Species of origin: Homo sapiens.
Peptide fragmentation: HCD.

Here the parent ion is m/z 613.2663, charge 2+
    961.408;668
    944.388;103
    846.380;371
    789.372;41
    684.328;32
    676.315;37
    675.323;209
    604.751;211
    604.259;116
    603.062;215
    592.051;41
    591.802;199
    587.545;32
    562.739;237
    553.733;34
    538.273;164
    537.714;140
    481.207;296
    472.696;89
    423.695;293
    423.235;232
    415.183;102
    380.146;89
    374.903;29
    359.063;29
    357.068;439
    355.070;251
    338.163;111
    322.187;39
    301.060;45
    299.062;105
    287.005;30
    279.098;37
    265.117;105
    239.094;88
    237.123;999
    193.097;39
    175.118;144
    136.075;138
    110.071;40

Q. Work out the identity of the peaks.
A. 175.118 is y1, 322.187 is y2, 423.235 is y3, 675.323 is y5, 338.163 is y5^2+, 846.380 is y7, 423.695 is y7^2+, 961.408 is y8, 481.207 is y8^2+, 562.739 is y9^2+, 265.117 is b2, 380.146 is b3, 415.183 is y7-17^2+, 944.388 is y8-17, 472.696 is y8-17^2+, 553.733 is y9-18^2+, 237.123 is a2, 604.259 is p-18^2+, 604.751 is p-17^2+, 279.098 is internal YD, 110.071 is H immonium, 136.075 is Y immonium

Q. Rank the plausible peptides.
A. TYDGNHDTFR
Confidence: very strong, 99%
Could also be: none

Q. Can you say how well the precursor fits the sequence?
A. The error is +1.7 ppm, given a calculated m/z of 613.2653.